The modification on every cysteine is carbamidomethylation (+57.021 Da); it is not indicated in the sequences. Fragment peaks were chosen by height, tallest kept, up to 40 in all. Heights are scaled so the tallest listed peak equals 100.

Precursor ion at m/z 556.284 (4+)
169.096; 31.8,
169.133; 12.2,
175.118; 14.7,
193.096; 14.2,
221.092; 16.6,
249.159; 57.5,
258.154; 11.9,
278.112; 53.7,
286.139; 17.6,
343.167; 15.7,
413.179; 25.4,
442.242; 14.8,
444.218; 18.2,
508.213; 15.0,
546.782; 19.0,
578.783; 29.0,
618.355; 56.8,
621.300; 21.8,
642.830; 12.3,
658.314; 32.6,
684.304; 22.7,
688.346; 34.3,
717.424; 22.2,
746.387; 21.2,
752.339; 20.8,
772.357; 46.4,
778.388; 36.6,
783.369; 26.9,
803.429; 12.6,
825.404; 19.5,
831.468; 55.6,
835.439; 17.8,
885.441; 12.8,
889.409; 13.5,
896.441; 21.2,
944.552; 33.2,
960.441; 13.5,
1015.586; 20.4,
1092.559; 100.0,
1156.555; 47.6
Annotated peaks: y1 +R at 175.118; y4 +GEM[Oxidation] at 508.213; y5 +I at 621.300; y6 +M at 752.339; y7 +H at 889.409; y8 +A at 960.441; y10 +PV at 1156.555; y10++ at 578.783; y11++ +K at 642.830; y14++ +GDV at 778.388; y2-CH4SO at 258.154; y4-CH4SO at 444.218; y6-CH4SO at 688.346; y7-CH4SO at 825.404; y8-CH4SO at 896.441; y10-CH4SO at 1092.559; y10-CH4SO++ at 546.782; y14-CH4SO++ at 746.387; a2 at 249.159; int YGG at 278.112; int IGD at 286.139
Peptide call: IYGGYIGDVKPVAHMIGEM[Oxidation]R, probability 90%
Mods: oxidation on M19
Elemental formula: C99H156N26O28S2
Intensity explained: 55%
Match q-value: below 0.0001
Protein's organism: Mytilus edulis
Observed mass: 2221.107 Da
Order not shown by the fragments: I1-I6, G7-V9, P11-V12, G17-M19

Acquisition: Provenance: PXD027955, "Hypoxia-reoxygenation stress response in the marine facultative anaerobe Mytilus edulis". Source species: Mytilus edulis. Conditions of this sample: material: digestive gland mitochondria; extract: phosphoprotein enrichment; treatment: normoxic control. Protease for the digest: trypsin. Instrument | Q Exactive.